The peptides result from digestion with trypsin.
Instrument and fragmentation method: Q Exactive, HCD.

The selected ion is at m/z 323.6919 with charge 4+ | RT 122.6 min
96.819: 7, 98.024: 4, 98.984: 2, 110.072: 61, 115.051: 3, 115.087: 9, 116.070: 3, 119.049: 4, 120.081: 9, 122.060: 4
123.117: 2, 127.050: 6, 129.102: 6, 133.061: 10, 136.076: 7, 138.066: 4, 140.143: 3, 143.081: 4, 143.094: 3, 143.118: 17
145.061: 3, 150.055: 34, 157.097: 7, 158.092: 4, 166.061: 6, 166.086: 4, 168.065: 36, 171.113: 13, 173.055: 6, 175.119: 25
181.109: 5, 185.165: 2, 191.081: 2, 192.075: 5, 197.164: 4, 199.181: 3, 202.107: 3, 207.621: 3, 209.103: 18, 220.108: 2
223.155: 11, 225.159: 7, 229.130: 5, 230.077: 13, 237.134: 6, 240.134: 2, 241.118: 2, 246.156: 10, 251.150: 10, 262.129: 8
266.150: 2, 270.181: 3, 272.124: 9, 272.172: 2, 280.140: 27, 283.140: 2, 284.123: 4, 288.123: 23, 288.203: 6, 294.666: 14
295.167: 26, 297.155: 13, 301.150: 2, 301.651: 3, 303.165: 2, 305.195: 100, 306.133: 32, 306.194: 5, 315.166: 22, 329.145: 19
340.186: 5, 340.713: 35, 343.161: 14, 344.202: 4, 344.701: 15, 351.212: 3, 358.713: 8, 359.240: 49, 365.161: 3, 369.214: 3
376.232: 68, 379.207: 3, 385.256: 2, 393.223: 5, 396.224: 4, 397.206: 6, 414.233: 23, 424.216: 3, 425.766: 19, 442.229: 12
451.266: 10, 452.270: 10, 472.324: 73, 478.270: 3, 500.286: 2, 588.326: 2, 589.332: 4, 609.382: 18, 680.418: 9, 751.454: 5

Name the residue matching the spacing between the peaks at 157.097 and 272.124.
The observed gap, 115.027, agrees with the residue mass of aspartate (D), 115.027.

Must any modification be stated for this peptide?
No, none.

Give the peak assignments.
110.072 -> H immonium, 115.087 -> internal-AA-CO, 129.102 -> a2, 143.081 -> internal-AA, 143.118 -> internal-GL-CO, 145.061 -> internal-GD-CO, 157.097 -> b2, 158.092 -> y1-NH3, 171.113 -> internal-GL, 173.055 -> internal-GD, 175.119 -> y1, 181.109 -> internal-AH-CO, 209.103 -> internal-AH, 223.155 -> internal-HI-CO, 229.130 -> y2-NH3, 230.077 -> internal-GDG, 246.156 -> y2, 251.150 -> internal-HI, 270.181 -> internal-GLV, 272.124 -> b3, 280.140 -> internal-AAH, 301.150 -> a4, 305.195 -> y5 2+, 329.145 -> b4, 340.713 -> y6 2+, 343.161 -> internal-GDGL, 359.240 -> y3, 376.232 -> y7 2+, 379.207 -> internal-VAAH, 393.223 -> internal-AAHI, 414.233 -> a5, 424.216 -> b5-H2O, 425.766 -> y8 2+, 442.229 -> b5, 472.324 -> y4, 588.326 -> y12-NH3 2+, 609.382 -> y5, 680.418 -> y6, 751.454 -> y7

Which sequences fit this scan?
VGDGLVAAHIIAR, probability 99%

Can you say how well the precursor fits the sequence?
Theoretical m/z = 323.6925, thus error = -1.8 ppm.